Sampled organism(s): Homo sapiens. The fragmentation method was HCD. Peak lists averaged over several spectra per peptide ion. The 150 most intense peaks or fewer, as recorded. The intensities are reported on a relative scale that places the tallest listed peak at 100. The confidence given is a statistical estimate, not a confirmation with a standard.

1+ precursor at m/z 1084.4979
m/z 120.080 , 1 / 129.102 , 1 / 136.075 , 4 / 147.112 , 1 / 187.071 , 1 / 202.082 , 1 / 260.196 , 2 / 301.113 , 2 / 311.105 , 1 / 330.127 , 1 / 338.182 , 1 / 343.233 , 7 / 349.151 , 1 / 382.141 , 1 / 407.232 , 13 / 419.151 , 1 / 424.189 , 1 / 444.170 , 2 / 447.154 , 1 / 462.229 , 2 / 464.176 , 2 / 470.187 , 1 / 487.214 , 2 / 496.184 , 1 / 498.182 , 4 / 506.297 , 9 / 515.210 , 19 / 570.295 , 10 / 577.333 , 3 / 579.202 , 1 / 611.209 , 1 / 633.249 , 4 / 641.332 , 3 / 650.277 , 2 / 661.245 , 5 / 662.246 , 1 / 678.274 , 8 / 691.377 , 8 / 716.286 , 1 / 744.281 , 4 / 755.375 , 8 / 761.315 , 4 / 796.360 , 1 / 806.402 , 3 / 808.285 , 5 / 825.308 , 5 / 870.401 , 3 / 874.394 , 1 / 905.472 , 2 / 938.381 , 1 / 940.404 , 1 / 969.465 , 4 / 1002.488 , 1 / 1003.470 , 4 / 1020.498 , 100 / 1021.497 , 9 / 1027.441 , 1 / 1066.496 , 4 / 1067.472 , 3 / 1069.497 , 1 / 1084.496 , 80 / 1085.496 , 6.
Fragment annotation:
ion	m/z
y1	147.11
y2	260.20
y3	407.23
y4	570.30
y5	641.33
y6	755.38
y7	870.40
y8	969.47
b3	330.13
b4	444.17
b5	515.21
b6	678.27
b7	825.31
y1-H2O	129.10
y3-CH4SO	343.23
y4-CH4SO	506.30
y5-CH4SO	577.33
y6-CH4SO	691.38
y7-CH4SO	806.40
y8-CH4SO	905.47
b5-NH3	498.18
b6-NH3	661.25
b7-CH4SO	761.32
b7-NH3	808.29
b8-CH4SO	874.39
a5	487.21
a6	650.28
precursor-CH4SO	1020.50
precursor-H2O	1066.50
precursor-NH3	1067.47
precursor	1084.50
int. DNA	301.11
int. NAY	349.15
int. AYM(ox)	382.14
int. YM(ox)I	424.19
int. DNAY	464.18
int. NAYM(ox)	496.18
imm(Y)	136.08
b6-NH3 M+1	662.25
precursor-CH4SO M+1	1021.50
precursor M+1	1085.50
Top candidate: DVDNAYM(ox)IK [high, 99%]
Mods: oxidation on M7
Protein's organism: Homo sapiens
Residues whose order the peaks leave open: none